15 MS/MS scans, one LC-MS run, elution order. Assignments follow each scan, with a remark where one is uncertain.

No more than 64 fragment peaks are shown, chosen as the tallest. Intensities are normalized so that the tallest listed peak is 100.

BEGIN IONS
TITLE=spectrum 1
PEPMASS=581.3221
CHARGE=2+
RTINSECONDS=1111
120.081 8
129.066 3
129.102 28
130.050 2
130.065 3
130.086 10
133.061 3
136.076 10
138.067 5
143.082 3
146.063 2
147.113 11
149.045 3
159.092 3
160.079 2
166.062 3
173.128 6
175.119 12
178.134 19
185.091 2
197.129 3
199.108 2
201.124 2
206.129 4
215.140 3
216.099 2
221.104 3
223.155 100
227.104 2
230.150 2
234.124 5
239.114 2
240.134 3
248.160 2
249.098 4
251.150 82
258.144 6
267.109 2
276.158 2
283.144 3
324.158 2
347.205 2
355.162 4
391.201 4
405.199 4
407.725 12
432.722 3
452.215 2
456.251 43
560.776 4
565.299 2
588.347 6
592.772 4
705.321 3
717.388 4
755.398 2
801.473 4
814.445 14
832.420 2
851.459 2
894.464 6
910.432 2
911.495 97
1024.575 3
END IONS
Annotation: 175.12 [y1] | 199.11 [internal PE-CO] | 223.16 [a2] | 227.10 [internal PE] | 251.15 [b2] | 324.16 [internal PPE] | 347.21 [y3] | 355.16 [internal PEQ] | 407.73 [y7++] | 452.22 [internal PPEQ] | 456.25 [y8++] | 565.30 [internal PPEQL] | 588.35 [y5] | 717.39 [y6] | 814.45 [y7] | 894.46 [y8-NH3] | 911.50 [y8] | 1024.58 [y9]
Matches:
1. HLPPEQLATR	0.99
Chemical formula: C51H84N16O15; Monoisotopic mass: 1160.6302 Da; Neutral mass: 1160.630 Da; Peptide ends: one end was not made by the enzyme

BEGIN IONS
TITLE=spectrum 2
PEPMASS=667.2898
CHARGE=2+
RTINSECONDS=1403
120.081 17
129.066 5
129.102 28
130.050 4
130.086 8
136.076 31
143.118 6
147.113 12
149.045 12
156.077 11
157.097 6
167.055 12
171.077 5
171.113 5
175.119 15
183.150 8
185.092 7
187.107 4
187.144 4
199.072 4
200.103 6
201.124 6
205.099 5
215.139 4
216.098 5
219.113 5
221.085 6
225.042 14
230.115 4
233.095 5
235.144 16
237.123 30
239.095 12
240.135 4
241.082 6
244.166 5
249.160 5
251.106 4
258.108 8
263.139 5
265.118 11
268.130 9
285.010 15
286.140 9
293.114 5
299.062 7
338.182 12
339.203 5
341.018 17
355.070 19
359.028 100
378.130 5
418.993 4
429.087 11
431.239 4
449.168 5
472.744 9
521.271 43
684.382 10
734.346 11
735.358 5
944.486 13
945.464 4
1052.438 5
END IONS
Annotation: 129.10 [y1-H2O] | 130.09 [y1-NH3] | 136.08 [immonium Y] | 147.11 [y1] | 237.12 [a2] | 265.12 [b2] | 1052.44 [y8-NH3]
Matches:
1. TYQENYEQMK	0.40
Neutral mass: 1332.565 Da

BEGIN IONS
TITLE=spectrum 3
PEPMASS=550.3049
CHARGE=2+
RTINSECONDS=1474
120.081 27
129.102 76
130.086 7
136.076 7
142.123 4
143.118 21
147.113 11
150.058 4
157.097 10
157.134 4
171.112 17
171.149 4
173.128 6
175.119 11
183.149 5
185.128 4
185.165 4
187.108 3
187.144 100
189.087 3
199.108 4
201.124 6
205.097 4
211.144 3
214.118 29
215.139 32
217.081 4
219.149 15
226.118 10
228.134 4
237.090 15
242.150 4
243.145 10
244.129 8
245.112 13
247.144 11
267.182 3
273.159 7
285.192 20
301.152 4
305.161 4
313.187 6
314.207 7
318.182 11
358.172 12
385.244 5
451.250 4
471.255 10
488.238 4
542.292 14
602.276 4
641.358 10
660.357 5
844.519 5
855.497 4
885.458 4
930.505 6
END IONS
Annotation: 187.14 [a2] | 215.14 [b2] | 245.11 [y2] | 314.21 [b3] | 358.17 [internal NKD] | 385.24 [b4] | 471.26 [internal INKD] | 488.24 [y4] | 602.28 [y5] | 855.50 [b8] | 885.46 [y8]
Matches:
1. TIVAINKDPE	0.70
Neutral mass: 1098.595 Da

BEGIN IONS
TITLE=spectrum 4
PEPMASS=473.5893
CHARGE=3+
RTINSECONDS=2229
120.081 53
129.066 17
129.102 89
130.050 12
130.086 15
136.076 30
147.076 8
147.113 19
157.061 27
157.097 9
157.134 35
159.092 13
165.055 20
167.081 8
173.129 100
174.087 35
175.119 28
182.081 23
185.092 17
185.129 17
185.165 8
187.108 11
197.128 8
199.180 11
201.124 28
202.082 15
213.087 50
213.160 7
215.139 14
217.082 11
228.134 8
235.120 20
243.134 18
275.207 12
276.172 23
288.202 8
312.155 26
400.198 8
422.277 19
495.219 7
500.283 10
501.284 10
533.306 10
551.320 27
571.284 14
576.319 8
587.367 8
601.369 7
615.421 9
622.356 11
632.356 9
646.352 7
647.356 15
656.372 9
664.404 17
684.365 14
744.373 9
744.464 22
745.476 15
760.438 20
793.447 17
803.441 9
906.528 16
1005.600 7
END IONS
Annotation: 120.08 [immonium F] | 129.10 [y1-H2O] | 130.09 [y1-NH3] | 147.11 [y1] | 174.09 [a2] | 202.08 [b2] | 275.21 [y2] | 312.16 [internal PDV] | 422.28 [y3] | 495.22 [b5-H2O] | 533.31 [y4-H2O] | 551.32 [y4] | 664.40 [y5] | 793.45 [y6] | 906.53 [y7] | 1005.60 [y8]
Matches:
1. NSPDVLEIEFKK	0.99
Chemical formula: C64H103N15O21; Monoisotopic mass: 1417.7453 Da; Neutral mass: 1417.746 Da; Peptide ends: one end was not made by the enzyme

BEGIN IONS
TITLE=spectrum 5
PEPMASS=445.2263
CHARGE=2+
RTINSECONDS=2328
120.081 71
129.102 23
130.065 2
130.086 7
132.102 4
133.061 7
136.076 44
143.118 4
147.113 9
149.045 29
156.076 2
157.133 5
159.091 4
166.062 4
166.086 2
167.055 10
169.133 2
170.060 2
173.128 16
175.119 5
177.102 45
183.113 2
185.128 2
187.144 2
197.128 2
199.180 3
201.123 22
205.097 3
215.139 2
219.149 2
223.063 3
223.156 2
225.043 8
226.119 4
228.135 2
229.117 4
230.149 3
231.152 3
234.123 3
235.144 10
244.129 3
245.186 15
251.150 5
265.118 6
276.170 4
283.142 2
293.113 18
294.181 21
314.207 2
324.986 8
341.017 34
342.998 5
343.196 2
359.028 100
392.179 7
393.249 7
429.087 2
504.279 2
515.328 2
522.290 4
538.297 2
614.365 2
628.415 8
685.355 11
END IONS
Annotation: 120.08 [immonium F] | 129.10 [y1-H2O] | 130.09 [y1-NH3] | 136.08 [immonium Y] | 147.11 [y1] | 177.10 [a2] | 205.10 [b2] | 276.17 [y2-H2O] | 294.18 [y2] | 392.18 [internal YEV] | 393.25 [y3] | 504.28 [y4-H2O] | 522.29 [y4] | 685.36 [y5]
Matches:
1. GFYEVFK	0.85
Chemical formula: C45H60N8O11; Monoisotopic mass: 888.4382 Da; Neutral mass: 888.438 Da; Peptide ends: one end was not made by the enzyme

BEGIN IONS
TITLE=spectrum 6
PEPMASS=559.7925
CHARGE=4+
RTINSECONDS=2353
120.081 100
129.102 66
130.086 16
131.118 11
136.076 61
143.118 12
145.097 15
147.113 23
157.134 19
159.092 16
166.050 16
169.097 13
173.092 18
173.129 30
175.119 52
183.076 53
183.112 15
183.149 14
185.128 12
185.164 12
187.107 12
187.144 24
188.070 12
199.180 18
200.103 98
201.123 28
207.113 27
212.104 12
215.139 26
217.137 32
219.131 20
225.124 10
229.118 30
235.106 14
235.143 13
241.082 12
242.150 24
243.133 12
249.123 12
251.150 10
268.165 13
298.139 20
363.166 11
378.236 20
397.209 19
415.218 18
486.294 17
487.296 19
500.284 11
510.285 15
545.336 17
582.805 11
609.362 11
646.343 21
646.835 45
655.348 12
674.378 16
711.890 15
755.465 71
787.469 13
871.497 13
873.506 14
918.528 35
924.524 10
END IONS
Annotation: 145.10 [a2] | 173.09 [b2] | 175.12 [y1] | 268.17 [b3-H2O] | 397.21 [b4-NH3] | 545.34 [y4] | 582.81 [y9-NH3++] | 646.34 [y10-H2O++] | 646.84 [y10-NH3++] | 655.35 [y10++] | 674.38 [y5] | 711.89 [y11++] | 787.47 [y6] | 924.52 [y7]
Matches:
1. ATLQEEAAIQQEHLEELKR	0.90
Chemical formula: C95H158N28O34; Monoisotopic mass: 2235.1495 Da; Neutral mass: 2235.141 Da; Peptide ends: one end was not made by the enzyme

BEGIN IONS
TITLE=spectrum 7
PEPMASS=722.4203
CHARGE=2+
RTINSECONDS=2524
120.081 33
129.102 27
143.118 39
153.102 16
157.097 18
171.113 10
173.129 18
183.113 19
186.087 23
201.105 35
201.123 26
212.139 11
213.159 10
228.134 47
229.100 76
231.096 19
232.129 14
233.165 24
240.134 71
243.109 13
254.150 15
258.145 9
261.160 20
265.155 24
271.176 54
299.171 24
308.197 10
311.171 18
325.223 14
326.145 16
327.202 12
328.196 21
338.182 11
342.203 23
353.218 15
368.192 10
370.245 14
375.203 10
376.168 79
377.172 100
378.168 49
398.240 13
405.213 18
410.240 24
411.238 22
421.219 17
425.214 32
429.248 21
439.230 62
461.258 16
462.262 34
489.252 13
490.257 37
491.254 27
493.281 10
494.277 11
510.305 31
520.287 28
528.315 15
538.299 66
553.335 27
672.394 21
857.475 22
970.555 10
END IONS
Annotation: 120.08 [immonium F] | 129.10 [a2] | 157.10 [b2] | 228.13 [b3] | 327.20 [b4] | 429.25 [y8++] | 672.39 [y6] | 857.48 [y8]
Matches:
1. GVAVFIGQPTEVVK	0.55
Neutral mass: 1442.826 Da

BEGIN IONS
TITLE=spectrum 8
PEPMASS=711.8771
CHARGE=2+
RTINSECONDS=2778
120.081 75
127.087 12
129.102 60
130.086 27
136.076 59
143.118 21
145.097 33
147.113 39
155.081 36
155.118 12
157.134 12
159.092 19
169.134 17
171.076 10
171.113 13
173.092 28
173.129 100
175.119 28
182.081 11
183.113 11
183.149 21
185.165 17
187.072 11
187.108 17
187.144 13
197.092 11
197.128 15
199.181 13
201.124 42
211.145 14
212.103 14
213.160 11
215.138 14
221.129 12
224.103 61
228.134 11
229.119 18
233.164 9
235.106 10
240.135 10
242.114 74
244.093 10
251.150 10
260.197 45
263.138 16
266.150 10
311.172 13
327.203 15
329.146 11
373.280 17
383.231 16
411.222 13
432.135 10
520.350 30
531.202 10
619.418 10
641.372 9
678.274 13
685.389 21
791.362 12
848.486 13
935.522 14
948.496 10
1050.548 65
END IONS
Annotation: 120.08 [immonium F] | 129.10 [y1-H2O] | 130.09 [y1-NH3] | 145.10 [a2] | 147.11 [y1] | 155.08 [b2-H2O] | 173.09 [b2] | 242.11 [b3-H2O] | 260.20 [y2] | 329.15 [internal NDV] | 373.28 [y3] | 432.14 [internal N(+0.98)SND] | 520.35 [y4] | 619.42 [y5] | 848.49 [y7] | 935.52 [y8] | 1050.55 [y9]
Matches:
1. ATSLN(+0.98)SNDVFILK	0.99
Chemical formula: C63H103N15O22; Monoisotopic mass: 1421.7402 Da; Neutral mass: 1421.740 Da

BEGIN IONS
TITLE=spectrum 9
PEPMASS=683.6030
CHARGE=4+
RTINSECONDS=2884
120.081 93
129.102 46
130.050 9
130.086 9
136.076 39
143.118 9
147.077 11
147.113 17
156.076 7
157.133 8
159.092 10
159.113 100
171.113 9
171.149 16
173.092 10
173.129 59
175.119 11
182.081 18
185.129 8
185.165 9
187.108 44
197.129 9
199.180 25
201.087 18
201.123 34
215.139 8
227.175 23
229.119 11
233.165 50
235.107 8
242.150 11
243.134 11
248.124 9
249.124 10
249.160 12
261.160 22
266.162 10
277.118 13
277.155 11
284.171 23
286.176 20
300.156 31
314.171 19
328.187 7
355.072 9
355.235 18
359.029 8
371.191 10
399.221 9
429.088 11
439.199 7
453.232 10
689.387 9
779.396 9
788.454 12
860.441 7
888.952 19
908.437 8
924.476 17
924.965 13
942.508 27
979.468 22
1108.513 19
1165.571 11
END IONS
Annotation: 120.08 [immonium F] | 129.10 [y1-H2O] | 130.09 [y1-NH3] | 136.08 [immonium Y] | 147.11 [y1] | 159.11 [a2] | 187.11 [b2] | 266.16 [y2-H2O] | 284.17 [y2] | 286.18 [b3] | 300.16 [internal DLA] | 314.17 [internal VVD] | 328.19 [internal VDL] | 371.19 [internal DLAA] | 399.22 [internal VDLA] | 860.44 [y15++] | 888.95 [y16++] | 924.48 [y17++] | 942.51 [y8]
Matches:
1. SVVVDLAAEAGGNFETTKPGELYVHK	0.90
Chemical formula: C122H191N31O40; Monoisotopic mass: 2730.3865 Da; Neutral mass: 2730.383 Da; Peptide ends: one end was not made by the enzyme

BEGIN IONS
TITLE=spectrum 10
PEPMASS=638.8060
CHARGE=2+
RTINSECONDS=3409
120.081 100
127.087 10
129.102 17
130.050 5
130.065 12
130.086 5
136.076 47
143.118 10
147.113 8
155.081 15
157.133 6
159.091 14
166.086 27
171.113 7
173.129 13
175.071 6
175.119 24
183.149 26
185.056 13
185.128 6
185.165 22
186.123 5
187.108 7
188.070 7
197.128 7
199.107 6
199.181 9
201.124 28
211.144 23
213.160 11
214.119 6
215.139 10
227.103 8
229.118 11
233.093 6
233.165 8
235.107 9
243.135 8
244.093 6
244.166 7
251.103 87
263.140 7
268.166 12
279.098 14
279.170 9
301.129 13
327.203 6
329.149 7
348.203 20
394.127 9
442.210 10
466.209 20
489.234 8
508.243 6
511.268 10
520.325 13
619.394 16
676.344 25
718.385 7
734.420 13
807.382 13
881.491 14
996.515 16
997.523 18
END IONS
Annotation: 120.08 [immonium F] | 136.08 [immonium Y] | 166.09 [y1] | 175.07 [a2] | 185.06 [b2-H2O] | 268.17 [internal GPL] | 329.15 [y2] | 348.20 [internal PLH] | 466.21 [y3] | 511.27 [internal PLHY] | 676.34 [y5] | 807.38 [y6]
Matches:
1. DSGPLMPLHYF	0.85
Chemical formula: C60H85N13O16S; Monoisotopic mass: 1275.5958 Da; Neutral mass: 1275.597 Da; Peptide ends: one end was not made by the enzyme

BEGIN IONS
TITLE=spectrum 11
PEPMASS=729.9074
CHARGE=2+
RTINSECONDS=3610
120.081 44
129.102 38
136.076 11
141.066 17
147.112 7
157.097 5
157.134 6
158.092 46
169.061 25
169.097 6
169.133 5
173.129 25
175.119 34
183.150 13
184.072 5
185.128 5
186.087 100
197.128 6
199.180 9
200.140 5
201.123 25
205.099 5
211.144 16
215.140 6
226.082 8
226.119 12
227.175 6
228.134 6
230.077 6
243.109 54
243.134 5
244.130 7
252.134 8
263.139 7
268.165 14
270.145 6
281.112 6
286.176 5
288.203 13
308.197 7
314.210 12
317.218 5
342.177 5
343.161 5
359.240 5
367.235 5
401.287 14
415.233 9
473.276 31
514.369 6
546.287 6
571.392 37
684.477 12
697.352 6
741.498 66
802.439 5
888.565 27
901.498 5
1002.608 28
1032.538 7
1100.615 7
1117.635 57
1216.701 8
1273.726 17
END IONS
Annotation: 120.08 [immonium F] | 129.10 [internal GV-CO] | 157.10 [internal GV] | 158.09 [a2] | 169.06 [b2-NH3] | 175.12 [y1] | 186.09 [b2] | 199.18 [internal LL-CO] | 205.10 [internal FG] | 226.08 [b3-NH3] | 227.18 [internal LL] | 228.13 [internal AGV] | 230.08 [internal DN] | 243.11 [b3] | 288.20 [y2] | 342.18 [b4] | 343.16 [internal AGVD] | 401.29 [y3] | 514.37 [y4] | 571.39 [y5] | 684.48 [y6] | 741.50 [y7] | 888.57 [y8] | 1002.61 [y9] | 1100.62 [y10-NH3] | 1117.64 [y10] | 1216.70 [y11] | 1273.73 [y12]
Matches:
1. NAGVDNFGLGLLLR	0.99
Chemical formula: C65H107N19O19; Monoisotopic mass: 1457.7991 Da; Neutral mass: 1457.800 Da; Peptide ends: one end was not made by the enzyme

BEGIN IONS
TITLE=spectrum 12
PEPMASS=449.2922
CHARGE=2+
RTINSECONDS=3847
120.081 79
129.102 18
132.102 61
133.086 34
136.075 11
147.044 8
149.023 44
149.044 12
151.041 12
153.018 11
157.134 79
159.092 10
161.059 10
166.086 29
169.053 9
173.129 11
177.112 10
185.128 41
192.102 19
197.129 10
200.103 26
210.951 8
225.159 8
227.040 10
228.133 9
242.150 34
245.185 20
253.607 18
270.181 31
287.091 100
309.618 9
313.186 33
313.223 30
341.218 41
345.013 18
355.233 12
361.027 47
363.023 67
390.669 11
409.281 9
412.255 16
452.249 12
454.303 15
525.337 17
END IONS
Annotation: 132.10 [y1] | 157.13 [a2] | 185.13 [b2] | 242.15 [b3] | 245.19 [y2] | 270.18 [internal LGV] | 313.19 [internal LAQ] | 313.22 [a4] | 341.22 [b4] | 355.23 [y3-H2O] | 412.26 [internal VLAQ] | 454.30 [b5] | 525.34 [b6]
Matches:
1. ALGVLAQLI	0.99
Chemical formula: C42H76N10O11; Monoisotopic mass: 896.5695 Da; Neutral mass: 896.570 Da; Peptide ends: one end was not made by the enzyme

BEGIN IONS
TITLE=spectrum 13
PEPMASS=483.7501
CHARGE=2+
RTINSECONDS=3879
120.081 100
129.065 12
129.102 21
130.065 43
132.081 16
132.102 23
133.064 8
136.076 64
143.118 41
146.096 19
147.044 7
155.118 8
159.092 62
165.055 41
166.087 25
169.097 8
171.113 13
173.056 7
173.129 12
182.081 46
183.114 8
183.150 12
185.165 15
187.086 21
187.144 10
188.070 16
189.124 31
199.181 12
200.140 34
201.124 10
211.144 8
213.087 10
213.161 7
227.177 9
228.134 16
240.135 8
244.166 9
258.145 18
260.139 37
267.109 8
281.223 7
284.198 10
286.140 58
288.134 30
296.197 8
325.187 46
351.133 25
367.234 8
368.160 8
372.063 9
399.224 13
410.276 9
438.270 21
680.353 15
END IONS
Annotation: 136.08 [immonium Y] | 159.09 [immonium W] | 173.06 [b2] | 182.08 [y1] | 258.15 [a3] | 284.20 [internal GLL] | 286.14 [b3] | 368.16 [y2] | 399.22 [b4]
Matches:
1. DGLLVTWY	0.70
Neutral mass: 965.486 Da

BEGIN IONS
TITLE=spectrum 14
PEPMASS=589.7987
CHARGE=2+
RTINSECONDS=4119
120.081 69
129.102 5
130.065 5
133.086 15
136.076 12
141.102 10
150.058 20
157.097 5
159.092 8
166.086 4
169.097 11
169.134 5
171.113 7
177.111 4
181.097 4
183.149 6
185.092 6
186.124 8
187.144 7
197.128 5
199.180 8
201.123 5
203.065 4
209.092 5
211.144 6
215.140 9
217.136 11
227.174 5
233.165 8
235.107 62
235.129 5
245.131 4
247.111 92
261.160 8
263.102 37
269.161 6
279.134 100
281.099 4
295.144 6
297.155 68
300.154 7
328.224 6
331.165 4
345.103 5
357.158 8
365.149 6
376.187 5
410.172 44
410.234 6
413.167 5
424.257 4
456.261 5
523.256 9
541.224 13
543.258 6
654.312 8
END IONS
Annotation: 120.08 [immonium F] | 141.10 [internal PA-CO] | 150.06 [y1] | 169.10 [internal PA] | 183.15 [internal LP-CO] | 199.18 [internal LL-CO] | 211.14 [internal LP] | 227.17 [internal LL] | 233.17 [internal FL-CO] | 235.11 [a2] | 247.11 [y2] | 261.16 [internal FL] | 263.10 [b2] | 295.14 [internal FF] | 297.16 [internal PAQ] | 357.16 [y3-H2O] | 410.17 [b3] | 523.26 [b4] | 543.26 [y5]
Matches:
1. DFFLLPAQPM	0.99
Chemical formula: C57H83N11O14S; Monoisotopic mass: 1177.5842 Da; Neutral mass: 1177.583 Da; Peptide ends: one end was not made by the enzyme

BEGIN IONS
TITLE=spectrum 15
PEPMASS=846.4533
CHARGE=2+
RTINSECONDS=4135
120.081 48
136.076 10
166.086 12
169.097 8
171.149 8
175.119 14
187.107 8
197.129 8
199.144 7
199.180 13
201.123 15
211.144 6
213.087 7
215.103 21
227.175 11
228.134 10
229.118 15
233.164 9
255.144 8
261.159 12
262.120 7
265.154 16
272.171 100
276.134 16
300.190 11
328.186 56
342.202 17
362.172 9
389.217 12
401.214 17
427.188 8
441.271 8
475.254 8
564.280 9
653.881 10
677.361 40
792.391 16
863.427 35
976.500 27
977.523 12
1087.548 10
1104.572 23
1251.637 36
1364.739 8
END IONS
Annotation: 120.08 [immonium F] | 136.08 [immonium Y] | 175.12 [y1] | 187.11 [a2] | 199.18 [internal IL-CO] | 201.12 [internal DI-CO] | 215.10 [b2] | 227.18 [internal IL] | 229.12 [internal DI] | 233.16 [internal LF-CO] | 255.14 [y2-NH3] | 261.16 [internal LF] | 272.17 [y2] | 276.13 [internal FQ] | 300.19 [a3] | 328.19 [b3] | 342.20 [internal DIL] | 389.22 [internal LFQ] | 401.21 [y3] | 441.27 [b4] | 564.28 [y4] | 677.36 [y5] | 792.39 [y6] | 863.43 [y7] | 976.50 [y8] | 1087.55 [y9-NH3] | 1104.57 [y9] | 1251.64 [y10]
Matches:
1. VDILFQLADLYEPR	0.99
Chemical formula: C79H122N18O23; Monoisotopic mass: 1690.8930 Da; Neutral mass: 1690.892 Da; Peptide ends: one end was not made by the enzyme

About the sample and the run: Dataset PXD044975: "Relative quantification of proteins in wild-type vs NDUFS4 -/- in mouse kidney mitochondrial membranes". The sample is from Mus musculus. Experimental condition: material: kidney mitochondrial membranes; genotype: Ndufs4 knockout (-/-); health: Leigh syndrome model; time: age 4-5 weeks. Digestion was done with trypsin. Spectra were acquired by HCD fragmentation; the instrument was Q Exactive HF.